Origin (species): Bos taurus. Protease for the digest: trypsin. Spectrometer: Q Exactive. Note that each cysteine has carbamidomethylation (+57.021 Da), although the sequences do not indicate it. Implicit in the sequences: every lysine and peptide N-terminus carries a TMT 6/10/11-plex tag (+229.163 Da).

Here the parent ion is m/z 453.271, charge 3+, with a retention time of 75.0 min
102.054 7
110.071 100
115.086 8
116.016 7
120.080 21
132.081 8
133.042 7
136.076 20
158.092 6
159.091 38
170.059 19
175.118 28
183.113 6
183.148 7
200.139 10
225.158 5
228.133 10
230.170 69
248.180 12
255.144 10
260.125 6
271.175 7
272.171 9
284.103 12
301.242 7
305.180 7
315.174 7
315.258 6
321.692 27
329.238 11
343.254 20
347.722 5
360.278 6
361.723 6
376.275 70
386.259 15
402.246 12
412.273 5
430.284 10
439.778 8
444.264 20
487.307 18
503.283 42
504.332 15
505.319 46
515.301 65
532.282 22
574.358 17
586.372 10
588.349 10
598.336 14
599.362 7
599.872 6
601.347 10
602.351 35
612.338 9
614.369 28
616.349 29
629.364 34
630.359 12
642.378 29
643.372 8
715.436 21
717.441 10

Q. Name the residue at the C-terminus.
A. That is arginine (R).

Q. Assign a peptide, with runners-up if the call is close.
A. VGETLNLNLR [99%]

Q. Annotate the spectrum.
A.
E immonium 102.054
y1-NH3 158.092
y1 175.118
intact tag 230.170
y2-NH3 271.175
a1 301.242
b1 329.238
b2 386.259
y3 402.246
a3 487.307
b3 515.301
b4-H2O 598.336
b4 616.349

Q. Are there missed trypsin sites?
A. None.

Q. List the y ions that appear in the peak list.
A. y1 and y3.

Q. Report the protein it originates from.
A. Complement component 4A (C4A, A0AAA9S3H4), residues 484 to 493.